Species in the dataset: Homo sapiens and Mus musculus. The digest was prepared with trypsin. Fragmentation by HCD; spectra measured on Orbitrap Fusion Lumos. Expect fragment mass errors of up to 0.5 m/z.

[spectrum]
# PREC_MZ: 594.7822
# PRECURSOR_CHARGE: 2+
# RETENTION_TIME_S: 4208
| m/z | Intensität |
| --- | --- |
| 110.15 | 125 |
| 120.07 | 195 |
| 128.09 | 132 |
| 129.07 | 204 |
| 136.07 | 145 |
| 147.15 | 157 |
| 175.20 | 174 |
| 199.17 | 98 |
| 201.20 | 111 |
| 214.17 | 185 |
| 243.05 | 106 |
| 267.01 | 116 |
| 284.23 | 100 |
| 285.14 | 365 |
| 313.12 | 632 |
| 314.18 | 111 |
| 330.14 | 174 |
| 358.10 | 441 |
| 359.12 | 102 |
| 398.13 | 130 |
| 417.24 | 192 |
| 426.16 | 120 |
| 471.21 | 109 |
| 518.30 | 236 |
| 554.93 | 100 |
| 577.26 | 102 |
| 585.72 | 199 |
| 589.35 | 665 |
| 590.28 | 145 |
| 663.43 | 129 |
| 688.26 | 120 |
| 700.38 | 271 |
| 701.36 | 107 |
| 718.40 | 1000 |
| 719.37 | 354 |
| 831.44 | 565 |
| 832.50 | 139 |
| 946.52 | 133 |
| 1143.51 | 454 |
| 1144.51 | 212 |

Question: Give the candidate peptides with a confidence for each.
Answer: C[Nethylmaleimide]EIEATLER, probability 99%

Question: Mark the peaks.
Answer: 175.20 [y1]; 201.20 [a1]; 330.14 [a2]; 358.10 [b2]; 359.12 [b2 isotope]; 417.24 [y3]; 471.21 [b3]; 518.30 [y4]; 585.72 [p-H2O²⁺]; 589.35 [y5]; 590.28 [y5 isotope]; 700.38 [y6-H2O]; 718.40 [y6]; 719.37 [y6 isotope]; 831.44 [y7]; 832.50 [y7 isotope]